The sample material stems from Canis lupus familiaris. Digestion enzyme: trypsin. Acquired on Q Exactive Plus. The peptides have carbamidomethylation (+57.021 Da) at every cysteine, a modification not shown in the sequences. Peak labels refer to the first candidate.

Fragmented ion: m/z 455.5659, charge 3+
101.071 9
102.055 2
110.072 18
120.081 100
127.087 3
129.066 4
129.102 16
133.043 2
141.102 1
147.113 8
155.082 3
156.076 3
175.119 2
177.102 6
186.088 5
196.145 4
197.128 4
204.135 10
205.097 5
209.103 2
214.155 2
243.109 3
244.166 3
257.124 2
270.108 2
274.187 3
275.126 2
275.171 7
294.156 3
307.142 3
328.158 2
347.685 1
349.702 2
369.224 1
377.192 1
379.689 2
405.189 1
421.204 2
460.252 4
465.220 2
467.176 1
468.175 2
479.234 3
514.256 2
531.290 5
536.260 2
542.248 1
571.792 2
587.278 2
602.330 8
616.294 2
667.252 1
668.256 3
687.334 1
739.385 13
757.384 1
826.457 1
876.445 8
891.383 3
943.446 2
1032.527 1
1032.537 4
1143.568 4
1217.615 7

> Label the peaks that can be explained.
147.11 -> y1 +K, 204.14 -> y2 +G, 275.17 -> y3 +A, 460.25 -> y5 +GQ, 531.29 -> y6 +A, 602.33 -> y7 +A, 739.39 -> y8 +H, 876.45 -> y9 +H, 1032.54 -> y11 +GV, 1217.62 -> y13 +GQ, 205.10 -> b2 +FG, 129.10 -> y1-H2O, 1143.57 -> y12-NH3, 177.10 -> a2, 129.07 -> AG internal, 186.09 -> GQ internal, 209.10 -> HA internal, 243.11 -> GQG internal, 257.12 -> AGQ internal, 275.13 -> HH internal, 294.16 -> GVH internal, 101.07 -> Q immonium, 110.07 -> H immonium, 120.08 -> F immonium

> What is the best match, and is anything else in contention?
#1 FGQGVHHAAGQAGK (0.99)

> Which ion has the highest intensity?
m/z 120.081 is due to F immonium, that is, the immonium ion of phenylalanine.

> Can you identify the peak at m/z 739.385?
m/z 739.385 is y8: the last 8 residues (HAAGQAGK), charge 1+.

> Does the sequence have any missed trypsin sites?
Missed sites: 0.

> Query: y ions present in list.
y1, y2, y3, y5, y6, y7, y8, y9, y11 and y13.